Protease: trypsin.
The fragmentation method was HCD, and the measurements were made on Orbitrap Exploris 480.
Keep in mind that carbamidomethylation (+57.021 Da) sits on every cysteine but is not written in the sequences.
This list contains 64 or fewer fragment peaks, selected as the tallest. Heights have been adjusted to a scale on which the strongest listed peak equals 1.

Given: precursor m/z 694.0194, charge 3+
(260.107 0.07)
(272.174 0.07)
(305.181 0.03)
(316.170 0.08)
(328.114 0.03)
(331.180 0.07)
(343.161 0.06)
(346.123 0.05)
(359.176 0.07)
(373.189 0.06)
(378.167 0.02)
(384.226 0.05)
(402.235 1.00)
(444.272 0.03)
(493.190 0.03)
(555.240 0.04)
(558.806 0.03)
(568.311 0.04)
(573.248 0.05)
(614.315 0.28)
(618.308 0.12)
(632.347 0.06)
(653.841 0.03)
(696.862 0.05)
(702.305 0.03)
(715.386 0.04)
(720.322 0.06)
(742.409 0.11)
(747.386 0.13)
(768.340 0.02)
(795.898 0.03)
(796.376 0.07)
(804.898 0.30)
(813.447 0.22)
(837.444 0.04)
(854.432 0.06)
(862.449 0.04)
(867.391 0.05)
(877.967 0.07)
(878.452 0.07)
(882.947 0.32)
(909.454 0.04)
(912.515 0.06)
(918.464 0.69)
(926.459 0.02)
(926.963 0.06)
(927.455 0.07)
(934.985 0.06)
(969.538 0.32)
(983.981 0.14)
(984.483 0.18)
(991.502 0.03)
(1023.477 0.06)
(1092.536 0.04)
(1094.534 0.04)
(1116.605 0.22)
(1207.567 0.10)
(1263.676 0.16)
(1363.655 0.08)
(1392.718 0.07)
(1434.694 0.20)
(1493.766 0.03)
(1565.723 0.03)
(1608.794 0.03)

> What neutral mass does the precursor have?
With 1.00728 as the proton mass, (m/z − 1.00728) × 3 = 2079.036 Da.

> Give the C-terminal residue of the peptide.
Residue: lysine (K).

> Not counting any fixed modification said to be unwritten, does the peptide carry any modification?
No, there is none to report.

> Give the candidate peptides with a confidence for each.
IMAGVDTEFFGVAKPDPSAK (prob. 0.99)

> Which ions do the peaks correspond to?
y3+ = 305.181, y4+ = 402.235, y6+ = 614.315, y7+ = 742.409, y8+ = 813.447, y9+ = 912.515, y10+ = 969.538, y11+ = 1116.605, y11++ = 558.806, y12+ = 1263.676, y12++ = 632.347, y13+ = 1392.718, y13++ = 696.862, y14+ = 1493.766, y14++ = 747.386, y15+ = 1608.794, y15++ = 804.898, y16++ = 854.432, y17++ = 882.947, y18++ = 918.464, y19++ = 983.981, b3+ = 316.170, b4+ = 373.189, y4-H2O+ = 384.226, y15-H2O++ = 795.898, y18-H2O++ = 909.454, internal MAG = 260.107, internal DTE-H2O = 328.114, internal AGVD = 343.161, internal DTE = 346.123, internal MAGV = 359.176, internal TEF = 378.167, internal DTEF = 493.190, y19++ isotope = 984.483

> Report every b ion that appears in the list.
b3 and b4.

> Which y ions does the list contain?
y3, y4, y6, y7, y8, y9, y10, y11, y12, y13, y14, y15, y16, y17, y18 and y19.

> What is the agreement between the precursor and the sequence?
Calculated m/z 694.0188 implies an error of +0.8 ppm.